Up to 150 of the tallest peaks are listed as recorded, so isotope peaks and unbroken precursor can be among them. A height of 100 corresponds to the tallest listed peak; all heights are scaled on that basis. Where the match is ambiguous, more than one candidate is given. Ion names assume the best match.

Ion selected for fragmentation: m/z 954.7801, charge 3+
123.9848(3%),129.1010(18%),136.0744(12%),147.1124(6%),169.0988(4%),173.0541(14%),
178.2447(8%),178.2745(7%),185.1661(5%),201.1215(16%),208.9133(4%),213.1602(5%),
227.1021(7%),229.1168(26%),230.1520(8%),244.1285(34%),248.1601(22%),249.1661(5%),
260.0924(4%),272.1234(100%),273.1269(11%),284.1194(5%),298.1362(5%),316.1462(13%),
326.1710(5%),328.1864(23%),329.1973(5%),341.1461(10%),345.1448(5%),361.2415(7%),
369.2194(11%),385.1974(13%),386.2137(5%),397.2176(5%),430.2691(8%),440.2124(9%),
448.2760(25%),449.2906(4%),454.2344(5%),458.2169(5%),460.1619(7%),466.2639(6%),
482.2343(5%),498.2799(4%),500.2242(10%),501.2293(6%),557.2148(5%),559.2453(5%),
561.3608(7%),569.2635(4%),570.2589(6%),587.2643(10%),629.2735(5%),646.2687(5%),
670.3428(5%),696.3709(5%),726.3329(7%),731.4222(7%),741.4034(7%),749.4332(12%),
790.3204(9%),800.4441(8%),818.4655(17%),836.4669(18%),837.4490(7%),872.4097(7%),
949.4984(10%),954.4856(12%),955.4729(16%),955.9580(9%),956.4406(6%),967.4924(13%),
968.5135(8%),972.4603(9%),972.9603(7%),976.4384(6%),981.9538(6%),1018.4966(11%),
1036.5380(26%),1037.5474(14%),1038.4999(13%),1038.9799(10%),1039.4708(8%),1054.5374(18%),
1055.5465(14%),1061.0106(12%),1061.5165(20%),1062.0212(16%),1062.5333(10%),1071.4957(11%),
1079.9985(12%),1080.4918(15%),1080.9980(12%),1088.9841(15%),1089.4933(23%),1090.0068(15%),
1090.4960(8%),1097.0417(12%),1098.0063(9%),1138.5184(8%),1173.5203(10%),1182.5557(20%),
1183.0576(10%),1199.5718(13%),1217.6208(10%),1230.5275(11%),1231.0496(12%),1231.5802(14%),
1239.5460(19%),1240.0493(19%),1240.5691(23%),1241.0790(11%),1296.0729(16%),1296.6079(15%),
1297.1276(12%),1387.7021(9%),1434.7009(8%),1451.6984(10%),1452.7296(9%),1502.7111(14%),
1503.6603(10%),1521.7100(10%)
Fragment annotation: nothing assigned
Putative peptide: unknown
Precursor neutral mass: 2861.318 Da

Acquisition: The sample: organism: Saccharomyces cerevisiae. Protease for the digest: trypsin. Fragmentation = HCD.